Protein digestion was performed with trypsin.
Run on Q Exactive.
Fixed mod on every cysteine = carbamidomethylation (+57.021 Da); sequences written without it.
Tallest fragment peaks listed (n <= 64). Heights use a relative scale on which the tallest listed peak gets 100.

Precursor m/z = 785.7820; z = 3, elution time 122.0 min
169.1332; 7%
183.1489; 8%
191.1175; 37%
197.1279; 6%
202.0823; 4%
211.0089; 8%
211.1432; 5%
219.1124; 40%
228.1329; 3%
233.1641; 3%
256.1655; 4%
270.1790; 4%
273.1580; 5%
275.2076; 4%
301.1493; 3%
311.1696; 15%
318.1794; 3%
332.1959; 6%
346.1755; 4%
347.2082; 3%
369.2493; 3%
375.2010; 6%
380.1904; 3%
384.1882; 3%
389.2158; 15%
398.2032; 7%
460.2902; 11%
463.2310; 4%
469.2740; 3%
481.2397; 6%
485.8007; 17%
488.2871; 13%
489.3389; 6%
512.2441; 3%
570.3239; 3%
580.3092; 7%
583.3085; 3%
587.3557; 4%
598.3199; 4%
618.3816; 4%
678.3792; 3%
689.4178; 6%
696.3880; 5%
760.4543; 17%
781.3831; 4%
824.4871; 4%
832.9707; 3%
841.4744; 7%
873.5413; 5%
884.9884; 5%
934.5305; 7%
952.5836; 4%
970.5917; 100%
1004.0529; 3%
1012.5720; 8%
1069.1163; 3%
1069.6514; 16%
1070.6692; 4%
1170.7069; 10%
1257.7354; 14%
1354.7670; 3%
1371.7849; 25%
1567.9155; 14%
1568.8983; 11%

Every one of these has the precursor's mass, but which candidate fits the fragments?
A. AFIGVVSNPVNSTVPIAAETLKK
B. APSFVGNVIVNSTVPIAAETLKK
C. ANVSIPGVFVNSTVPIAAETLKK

A - AFIGVVSNPVNSTVPIAAETLKK. Per candidate, the matched b and y ions number 23 for A, 12 for B and 12 for C.

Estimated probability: 0.99
Identified fragments: {"275.2076": "y2 +KK", "489.3389": "y4 +TL", "618.3816": "y5 +E", "689.4178": "y6 +A", "760.4543": "y7 +A", "873.5413": "y8 +I", "970.5917": "y9 +P", "485.8007": "y9 2+", "1069.6514": "y10 +V", "1170.7069": "y11 +T", "1257.7354": "y12 +S", "1371.7849": "y13 +N", "1567.9155": "y15 +PV", "841.4744": "y16 2+ +N", "884.9884": "y17 2+ +S", "934.5305": "y18 2+ +V", "1012.5720": "y20 2+ +GV", "1069.1163": "y21 2+ +I", "219.1124": "b2 +AF", "332.1959": "b3 +I", "389.2158": "b4 +G", "488.2871": "b5 +V", "587.3557": "b6 +V", "952.5836": "y9-H2O", "1354.7670": "y13-NH3", "832.9707": "y16-NH3 2+", "1004.0529": "y20-NH3 2+", "191.1175": "a2", "460.2902": "a5", "169.1332": "int. PV-CO", "183.1489": "int. PI-CO", "197.1279": "int. PV", "202.0823": "int. SN", "211.1432": "int. PI", "256.1655": "int. GVV", "270.1790": "int. IGV", "301.1493": "int. VSN", "311.1696": "int. NPV", "318.1794": "int. FIG", "369.2493": "int. IGVV", "398.2032": "int. VSNP", "583.3085": "int. PIAAET", "598.3199": "int. PVNSTV"}